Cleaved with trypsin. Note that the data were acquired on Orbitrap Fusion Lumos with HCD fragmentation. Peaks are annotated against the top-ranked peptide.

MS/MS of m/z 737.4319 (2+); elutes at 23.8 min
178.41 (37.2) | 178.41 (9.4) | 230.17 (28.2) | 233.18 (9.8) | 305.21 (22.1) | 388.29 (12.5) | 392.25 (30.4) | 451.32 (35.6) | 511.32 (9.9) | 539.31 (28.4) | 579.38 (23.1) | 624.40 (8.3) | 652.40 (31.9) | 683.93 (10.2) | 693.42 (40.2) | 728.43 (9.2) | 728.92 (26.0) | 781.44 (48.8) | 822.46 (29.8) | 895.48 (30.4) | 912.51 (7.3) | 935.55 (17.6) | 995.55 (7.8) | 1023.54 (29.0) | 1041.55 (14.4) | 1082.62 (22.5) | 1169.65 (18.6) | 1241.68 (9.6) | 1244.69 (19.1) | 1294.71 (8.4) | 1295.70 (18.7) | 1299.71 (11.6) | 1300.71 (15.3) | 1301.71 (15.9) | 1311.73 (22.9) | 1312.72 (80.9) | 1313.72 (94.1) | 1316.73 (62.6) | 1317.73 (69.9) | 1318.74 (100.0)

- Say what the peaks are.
  451.32 y1 +K[TMTpro], 579.38 y2 +Q, 693.42 y3 +N, 822.46 y4 +E, 935.55 y5 +L, 1082.62 y6 +F, 392.25 b1 +[TMTpro]-S, 539.31 b2 +F, 652.40 b3 +L, 781.44 b4 +E, 895.48 b5 +N, 1023.54 b6 +Q, 511.32 a2, 624.40 a3, 995.55 a6, 728.43 precursor-H2O++, 728.92 precursor-NH3++, 305.21 cleaved tag

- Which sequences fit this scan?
  - [TMTpro]-SFLENQK[TMTpro] (near certain, 99%)

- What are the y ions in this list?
  y1, y2, y3, y4, y5 and y6.